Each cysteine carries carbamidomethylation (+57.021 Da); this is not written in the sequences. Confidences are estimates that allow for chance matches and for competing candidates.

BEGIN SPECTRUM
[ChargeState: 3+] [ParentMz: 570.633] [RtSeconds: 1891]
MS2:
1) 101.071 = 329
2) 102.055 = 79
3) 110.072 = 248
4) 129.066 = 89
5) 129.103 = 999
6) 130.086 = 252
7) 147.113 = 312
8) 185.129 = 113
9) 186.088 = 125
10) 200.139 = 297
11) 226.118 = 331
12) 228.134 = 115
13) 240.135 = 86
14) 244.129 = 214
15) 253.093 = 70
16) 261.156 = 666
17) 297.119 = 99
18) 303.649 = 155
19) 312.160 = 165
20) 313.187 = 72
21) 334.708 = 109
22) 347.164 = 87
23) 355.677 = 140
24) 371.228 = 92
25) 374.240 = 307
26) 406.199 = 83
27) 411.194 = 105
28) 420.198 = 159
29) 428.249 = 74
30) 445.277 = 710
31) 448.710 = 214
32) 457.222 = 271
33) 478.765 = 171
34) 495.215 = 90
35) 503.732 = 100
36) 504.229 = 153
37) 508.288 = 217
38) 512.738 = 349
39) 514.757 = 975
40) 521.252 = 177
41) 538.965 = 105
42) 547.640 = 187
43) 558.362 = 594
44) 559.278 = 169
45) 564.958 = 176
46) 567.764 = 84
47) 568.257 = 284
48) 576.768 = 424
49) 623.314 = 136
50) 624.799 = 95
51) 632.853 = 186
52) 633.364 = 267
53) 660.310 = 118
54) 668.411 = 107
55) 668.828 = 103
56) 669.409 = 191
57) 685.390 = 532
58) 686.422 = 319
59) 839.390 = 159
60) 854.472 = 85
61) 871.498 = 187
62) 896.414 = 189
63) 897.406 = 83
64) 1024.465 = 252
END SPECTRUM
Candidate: KELHDSEGQQLALNK (99%)
Modified residues: none | Theoretical neutral mass: 1708.8744 Da | Intensity explained: 71% | Cleavages seen: 12 of 14 | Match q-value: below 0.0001 | Taxon: Homo sapiens | Neutral mass: 1708.877 Da
Peak assignments: y1 147.113, y2 261.156, y3 374.240, y4 445.277, y5 558.362, y6 686.422, y8 871.498, b3 371.228, b4 508.288, b5 623.314, b5^2+ 312.160, b6^2+ 355.677, b7 839.390, b7^2+ 420.198, b8 896.414, b8^2+ 448.710, b9 1024.465, b9^2+ 512.738, b10^2+ 576.768, b12^2+ 668.828, y1-H2O 129.103, y1-NH3 130.086, y2-NH3 244.129, y4-NH3 428.249, y8-NH3 854.472, b2-H2O 240.135, b5-NH3^2+ 303.649, b6-NH3^2+ 347.164, b7-H2O^2+ 411.194, b9-H2O^2+ 503.732, b9-NH3^2+ 504.229, b10-H2O^2+ 567.764, b10-NH3^2+ 568.257, b11-NH3^2+ 624.799, b12-NH3^2+ 660.310, prec-NH3^3+ 564.958, internal-LA 185.129, internal-GQ 186.088, internal-LN-CO 200.139, internal-LN 228.134, internal-HD 253.093, internal-QLA 313.187, imm Q 101.071, imm E 102.055, imm H 110.072

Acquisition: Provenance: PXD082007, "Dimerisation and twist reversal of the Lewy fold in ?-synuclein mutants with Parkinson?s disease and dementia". The sample comes from Homo sapiens. The sample: material: brain; extract: sarkosyl-insoluble fraction; clinical group: Parkinson's disease; method: label-free LC-MS/MS, Q Exactive Plus. Protease for the digest: trypsin. Note that fragmentation was by HCD.